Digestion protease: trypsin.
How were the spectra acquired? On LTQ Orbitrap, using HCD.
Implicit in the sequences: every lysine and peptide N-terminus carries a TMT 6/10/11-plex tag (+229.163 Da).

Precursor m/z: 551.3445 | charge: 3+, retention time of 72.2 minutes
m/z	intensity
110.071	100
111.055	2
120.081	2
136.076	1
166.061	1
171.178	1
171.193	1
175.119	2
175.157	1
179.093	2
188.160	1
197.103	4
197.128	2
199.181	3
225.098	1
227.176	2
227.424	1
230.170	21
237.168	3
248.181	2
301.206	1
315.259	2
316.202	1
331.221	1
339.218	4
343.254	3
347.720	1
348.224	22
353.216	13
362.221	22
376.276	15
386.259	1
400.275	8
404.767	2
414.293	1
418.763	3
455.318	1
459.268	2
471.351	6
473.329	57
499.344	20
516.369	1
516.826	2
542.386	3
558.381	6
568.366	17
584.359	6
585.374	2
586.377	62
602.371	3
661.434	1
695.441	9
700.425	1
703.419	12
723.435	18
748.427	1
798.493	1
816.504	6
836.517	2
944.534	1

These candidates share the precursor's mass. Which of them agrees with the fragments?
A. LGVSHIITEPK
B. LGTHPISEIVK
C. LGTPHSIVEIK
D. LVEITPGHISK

The answer is LGVSHIITEPK, option A. The number of matched b and y ions is 14 for A, 3 for B, 3 for C and 2 for D.

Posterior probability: 0.99
Identified fragments: imm(H) (110.071) | int(SH-CO) (197.103) | int(II-CO) (199.181) | int(SH) (225.098) | int(II) (227.176) | tag ion (230.170) | y_2^2 (237.168) | a_1 (315.259) | b_1 (343.254) | b_5-H2O^2 (353.216) | b_5^2 (362.221) | y_1 (376.276) | b_2 (400.275) | b_6^2 (418.763) | y_2-H2O (455.318) | a_3 (471.351) | y_2 (473.329) | b_3 (499.344) | b_8-H2O^2 (516.826) | a_4 (558.381) | b_4-H2O (568.366) | y_3-H2O (584.359) | b_4 (586.377) | y_3 (602.371) | a_5 (695.441) | y_4 (703.419) | b_5 (723.435) | y_5-H2O (798.493) | y_5 (816.504) | b_6 (836.517)